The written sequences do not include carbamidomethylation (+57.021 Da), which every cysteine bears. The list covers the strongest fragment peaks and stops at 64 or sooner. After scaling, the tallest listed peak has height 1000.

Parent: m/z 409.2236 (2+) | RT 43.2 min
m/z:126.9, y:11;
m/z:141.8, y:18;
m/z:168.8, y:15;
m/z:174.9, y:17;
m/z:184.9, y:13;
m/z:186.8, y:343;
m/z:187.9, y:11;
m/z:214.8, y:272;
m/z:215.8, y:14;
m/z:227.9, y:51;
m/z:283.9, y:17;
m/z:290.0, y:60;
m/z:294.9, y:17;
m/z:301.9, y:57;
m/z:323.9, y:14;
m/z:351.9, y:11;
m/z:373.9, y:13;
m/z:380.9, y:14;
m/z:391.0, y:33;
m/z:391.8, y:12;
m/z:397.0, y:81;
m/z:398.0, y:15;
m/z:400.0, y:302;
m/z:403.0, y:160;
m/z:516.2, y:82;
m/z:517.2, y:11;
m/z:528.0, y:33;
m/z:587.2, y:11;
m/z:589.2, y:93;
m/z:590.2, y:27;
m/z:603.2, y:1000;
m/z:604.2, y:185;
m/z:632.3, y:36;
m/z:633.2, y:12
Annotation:
290.0: y2+ +DR
403.0: y3+ +L
516.2: y4+ +L
603.2: y5+ +S
214.8: b2+ +DV
301.9: b3+ +S
528.0: b5+ +LL
397.0: b4-H2O+
186.8: a2+
400.0: p-H2O++
398.0: b4-H2O+ isotope
517.2: y4+ isotope
604.2: y5+ isotope
Best candidate: DVSLLDR
Assignment confidence: 50%
Runners-up: DVSILDR [50%]
I/L variants: identical fragment masses.
Observed mass: 816.433 Da

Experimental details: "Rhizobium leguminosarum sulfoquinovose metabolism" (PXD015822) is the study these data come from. Derived from Rhizobium cf. leguminosarum. The digestion used trypsin. Note that the data were acquired on LTQ Orbitrap Elite with CID fragmentation. Fragment tolerance: 0.5 m/z.